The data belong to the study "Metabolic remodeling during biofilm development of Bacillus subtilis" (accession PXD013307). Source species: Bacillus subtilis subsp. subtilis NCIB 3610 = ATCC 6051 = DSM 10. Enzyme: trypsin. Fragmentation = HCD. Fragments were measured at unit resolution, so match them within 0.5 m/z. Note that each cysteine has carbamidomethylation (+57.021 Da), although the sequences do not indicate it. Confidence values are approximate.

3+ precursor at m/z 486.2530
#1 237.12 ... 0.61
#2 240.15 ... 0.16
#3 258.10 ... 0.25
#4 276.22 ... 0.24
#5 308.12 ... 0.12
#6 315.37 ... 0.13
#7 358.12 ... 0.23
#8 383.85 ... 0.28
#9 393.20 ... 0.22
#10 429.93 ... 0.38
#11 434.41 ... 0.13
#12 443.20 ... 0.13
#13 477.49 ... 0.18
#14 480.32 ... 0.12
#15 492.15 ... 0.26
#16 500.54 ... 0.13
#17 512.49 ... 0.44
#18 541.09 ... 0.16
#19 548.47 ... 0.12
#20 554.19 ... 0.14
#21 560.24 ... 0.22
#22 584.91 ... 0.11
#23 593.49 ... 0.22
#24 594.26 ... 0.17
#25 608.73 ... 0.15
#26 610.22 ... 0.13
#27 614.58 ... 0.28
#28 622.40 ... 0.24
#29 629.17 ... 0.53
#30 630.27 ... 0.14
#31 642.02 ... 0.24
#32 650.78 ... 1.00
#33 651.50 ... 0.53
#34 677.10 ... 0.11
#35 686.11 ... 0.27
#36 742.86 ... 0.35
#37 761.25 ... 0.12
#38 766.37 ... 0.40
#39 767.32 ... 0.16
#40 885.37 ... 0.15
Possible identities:
1. GVGGYGTVHHVAFR (confidence 99%)
Calculated mass: 1455.7371 Da
Mass error: +0.0 ppm
Share of listed intensity explained: 43%
Backbone bonds with an ion: 7 of 13
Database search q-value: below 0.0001
Protein: Putative ring-cleaving dioxygenase MhqE (mhqE, O34543)
Protein's organism: Bacillus subtilis
Assigned peaks:
#1 237.12 ... 0.61 "?"
#2 240.15 ... 0.16 "?"
#3 258.10 ... 0.25 "?"
#4 276.22 ... 0.24 "?"
#5 308.12 ... 0.12 "?"
#6 315.37 ... 0.13 "y5^2"
#7 358.12 ... 0.23 "?"
#8 383.85 ... 0.28 "y6^2"
#9 393.20 ... 0.22 "y3"
#10 429.93 ... 0.38 "?"
#11 434.41 ... 0.13 "y12^3 or b5"
#12 443.20 ... 0.13 "?"
#13 477.49 ... 0.18 "?"
#14 480.32 ... 0.12 "precursor-H2O^3"
#15 492.15 ... 0.26 "y4"
#16 500.54 ... 0.13 "?"
#17 512.49 ... 0.44 "y9^2"
#18 541.09 ... 0.16 "?"
#19 548.47 ... 0.12 "?"
#20 554.19 ... 0.14 "?"
#21 560.24 ... 0.22 "?"
#22 584.91 ... 0.11 "?"
#23 593.49 ... 0.22 "?"
#24 594.26 ... 0.17 "?"
#25 608.73 ... 0.15 "?"
#26 610.22 ... 0.13 "?"
#27 614.58 ... 0.28 "?"
#28 622.40 ... 0.24 "y11^2"
#29 629.17 ... 0.53 "y5"
#30 630.27 ... 0.14 "y5 M+1"
#31 642.02 ... 0.24 "b13^2 or y12-H2O^2"
#32 650.78 ... 1.00 "y12^2"
#33 651.50 ... 0.53 "?"
#34 677.10 ... 0.11 "?"
#35 686.11 ... 0.27 "?"
#36 742.86 ... 0.35 "?"
#37 761.25 ... 0.12 "?"
#38 766.37 ... 0.40 "y6"
#39 767.32 ... 0.16 "y6 M+1"
#40 885.37 ... 0.15 "?"